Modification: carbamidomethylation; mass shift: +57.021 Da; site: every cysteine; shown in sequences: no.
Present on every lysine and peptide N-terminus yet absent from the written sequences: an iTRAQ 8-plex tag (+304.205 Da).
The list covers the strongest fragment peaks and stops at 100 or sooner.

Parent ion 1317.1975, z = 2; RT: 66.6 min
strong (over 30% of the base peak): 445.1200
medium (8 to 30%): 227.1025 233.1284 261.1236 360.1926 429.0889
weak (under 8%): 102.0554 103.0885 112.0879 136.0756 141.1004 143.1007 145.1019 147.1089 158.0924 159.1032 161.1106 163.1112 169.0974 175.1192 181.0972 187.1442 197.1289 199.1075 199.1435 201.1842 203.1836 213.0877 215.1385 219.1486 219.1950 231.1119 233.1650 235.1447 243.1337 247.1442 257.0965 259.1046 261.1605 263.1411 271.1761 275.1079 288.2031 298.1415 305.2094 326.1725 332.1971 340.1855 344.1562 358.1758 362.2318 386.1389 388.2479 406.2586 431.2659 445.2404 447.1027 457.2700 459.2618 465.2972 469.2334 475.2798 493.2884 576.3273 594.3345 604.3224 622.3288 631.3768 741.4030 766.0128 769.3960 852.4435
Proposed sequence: TSEFM[Oxidation]PYVVFIAAPELETLR (90%)
Molecular formula: C115[13C]7H189N26[15N]O35S
Calculated monoisotopic mass: 2632.3765 Da
Precursor mass error: +1.5 ppm
Explained intensity: 15%
From protein: Protein associated with LIN7 2, MAGUK p55 family member (Pals2, B5DFE0)
Location: 472-491
Observed mass: 2632.380 Da
Stretches of unproven order: M5-E15, L16-T18
Peak assignments: y1 175.1192, b3 622.3288, imm Y 136.0756, b2-H2O 475.2798, a3 594.3345, b1 406.2586, b2 493.2884, y1-NH3 158.0924, b3-H2O 604.3224, a2 465.2972, a4 741.4030, y5 631.3768, imm R-NH3 112.0879, b4 769.3960, y2 288.2031, b5-CH4SO 852.4435, intact tag 305.2094, y2-NH3 271.1761, imm E 102.0554

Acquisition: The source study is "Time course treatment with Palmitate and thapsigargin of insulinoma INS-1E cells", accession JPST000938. Sample organism: Rattus rattus. Sample details: material: INS-1E insulinoma cells; strain: INS-1E. The proteins were cleaved with trypsin. Fragmentation: HCD; instrument: LTQ Orbitrap Velos.